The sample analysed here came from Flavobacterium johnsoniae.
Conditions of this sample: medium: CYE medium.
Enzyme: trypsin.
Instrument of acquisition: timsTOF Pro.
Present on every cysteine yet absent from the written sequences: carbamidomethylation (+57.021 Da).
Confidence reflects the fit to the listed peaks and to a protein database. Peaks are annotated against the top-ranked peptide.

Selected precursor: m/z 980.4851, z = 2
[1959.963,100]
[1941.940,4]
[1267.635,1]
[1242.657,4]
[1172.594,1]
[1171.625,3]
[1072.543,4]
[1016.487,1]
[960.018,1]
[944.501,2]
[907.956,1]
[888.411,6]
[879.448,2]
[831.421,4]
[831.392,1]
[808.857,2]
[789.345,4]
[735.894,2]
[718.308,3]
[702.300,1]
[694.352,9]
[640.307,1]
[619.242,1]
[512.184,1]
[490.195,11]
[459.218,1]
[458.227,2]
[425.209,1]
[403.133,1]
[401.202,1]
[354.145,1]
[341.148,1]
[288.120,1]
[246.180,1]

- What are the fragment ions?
  y2 +VK: 246.180
y7: 694.352
y8 +H: 831.421
y9 +I: 944.501
y10 +Q: 1072.543
y11 +V: 1171.625
y12 +A: 1242.657
y14²⁺ +VE: 735.894
y17²⁺ +DTA: 879.448
b5: 490.195
b7 +VE: 718.308
b8 +A: 789.345
b9 +V: 888.411
b10 +Q: 1016.487
parent: 1959.963
internal-DTA: 288.120
internal-TAVE: 401.202

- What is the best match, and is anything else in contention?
  AMDTAVEAVQIHGGNGYVK
Est. probability: 99%
Next best: none in contention

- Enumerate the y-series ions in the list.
  y2, y7, y8, y9, y10, y11, y12, y14 and y17.